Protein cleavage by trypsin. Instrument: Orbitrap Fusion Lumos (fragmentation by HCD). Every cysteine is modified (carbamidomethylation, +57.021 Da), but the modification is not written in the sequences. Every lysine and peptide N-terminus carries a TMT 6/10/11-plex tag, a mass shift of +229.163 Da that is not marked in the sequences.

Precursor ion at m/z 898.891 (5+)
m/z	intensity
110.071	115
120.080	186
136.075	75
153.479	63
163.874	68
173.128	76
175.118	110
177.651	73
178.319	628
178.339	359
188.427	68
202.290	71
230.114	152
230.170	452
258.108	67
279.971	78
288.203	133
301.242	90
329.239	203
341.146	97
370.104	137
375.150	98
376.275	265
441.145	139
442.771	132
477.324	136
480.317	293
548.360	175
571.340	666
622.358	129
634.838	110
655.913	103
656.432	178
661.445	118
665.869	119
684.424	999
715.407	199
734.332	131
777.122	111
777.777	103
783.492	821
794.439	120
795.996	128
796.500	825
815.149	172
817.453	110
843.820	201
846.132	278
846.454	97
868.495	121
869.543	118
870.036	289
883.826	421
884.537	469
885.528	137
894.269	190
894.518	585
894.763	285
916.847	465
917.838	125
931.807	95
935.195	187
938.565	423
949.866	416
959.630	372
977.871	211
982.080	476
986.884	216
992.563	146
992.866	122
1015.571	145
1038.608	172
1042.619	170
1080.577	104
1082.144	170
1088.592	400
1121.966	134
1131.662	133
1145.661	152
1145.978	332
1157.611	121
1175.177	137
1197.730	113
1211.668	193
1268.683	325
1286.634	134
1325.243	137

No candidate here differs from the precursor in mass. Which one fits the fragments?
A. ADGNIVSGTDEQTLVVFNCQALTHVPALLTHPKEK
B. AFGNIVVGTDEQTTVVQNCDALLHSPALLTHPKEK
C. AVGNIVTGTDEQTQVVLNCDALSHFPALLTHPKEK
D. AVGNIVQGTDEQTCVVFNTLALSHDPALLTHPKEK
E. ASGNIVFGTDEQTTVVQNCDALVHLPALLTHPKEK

C (AVGNIVTGTDEQTQVVLNCDALSHFPALLTHPKEK).

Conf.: near certain, 98%
Explained peaks:
110.071  imm(H)
120.080  imm(F)
230.114  internal QT
230.170  tag ion
258.108  internal EQ
375.150  internal TGTD
376.275  y1
480.317  y4++
571.340  b4
655.913  y7++
656.432  a5
684.424  b5
783.492  b6
796.500  y10++
846.132  y18+++
870.036  y11++
883.826  y19+++
884.537  b7
916.847  y20+++
938.565  y12++
949.866  y21+++
959.630  y4
982.080  y13++
992.563  y22+++
1038.608  y14++
1042.619  b9
1131.662  y16++
1197.730  y6
1211.668  y17++
1268.683  y18++
1325.243  y19++